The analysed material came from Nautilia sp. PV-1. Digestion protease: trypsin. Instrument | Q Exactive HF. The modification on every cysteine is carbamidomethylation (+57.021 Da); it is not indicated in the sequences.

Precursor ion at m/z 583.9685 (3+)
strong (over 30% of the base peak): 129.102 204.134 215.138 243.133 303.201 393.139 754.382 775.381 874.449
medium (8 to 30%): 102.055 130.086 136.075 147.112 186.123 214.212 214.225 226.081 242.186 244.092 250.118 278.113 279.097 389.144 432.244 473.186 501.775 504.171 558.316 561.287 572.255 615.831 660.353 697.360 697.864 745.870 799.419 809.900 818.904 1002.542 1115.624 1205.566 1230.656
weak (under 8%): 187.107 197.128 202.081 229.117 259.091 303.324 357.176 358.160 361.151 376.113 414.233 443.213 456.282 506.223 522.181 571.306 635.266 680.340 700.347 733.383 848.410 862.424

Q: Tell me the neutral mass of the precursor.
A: 1748.884 Da, where the mass equals 3 times (m/z − 1.00728).

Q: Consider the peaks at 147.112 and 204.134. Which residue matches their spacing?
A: A residue mass of 57.021, that of glycine (G), matches the observed gap of 57.022.

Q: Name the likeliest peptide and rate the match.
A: IENYDLKVDVEEVGK
Reliability: 99%

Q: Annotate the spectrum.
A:
mz,ion
102.06,imm. E
129.10,y(1)-H2O
130.09,y(1)-NH3
136.08,imm. Y
147.11,y(1)
186.12,y(2)-H2O
187.11,y(2)-NH3
204.13,y(2)
215.14,a(2)
226.08,internal EN-H2O
229.12,internal DL
242.19,internal LK
243.13,b(2)
244.09,internal EN
250.12,internal NY-CO
259.09,internal EE
278.11,internal NY
279.10,internal YD
303.20,y(3)
357.18,b(3)
358.16,internal VEE
393.14,internal NYD
414.23,y(4)-H2O
432.24,y(4)
443.21,internal VDVE
456.28,internal DLKV
473.19,internal DVEE
501.78,y(9)++
506.22,internal NYDL
522.18,internal ENYD
558.32,y(10)++
561.29,y(5)
615.83,y(11)++
635.27,b(5)
660.35,y(6)
697.36,y(12)++
697.86,y(12)++ isotope
745.87,y(13)-NH3++
754.38,y(13)++
775.38,y(7)
809.90,y(14)-H2O++
818.90,y(14)++
874.45,y(8)
1002.54,y(9)
1115.62,y(10)
1230.66,y(11)

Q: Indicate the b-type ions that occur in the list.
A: b2, b3 and b5.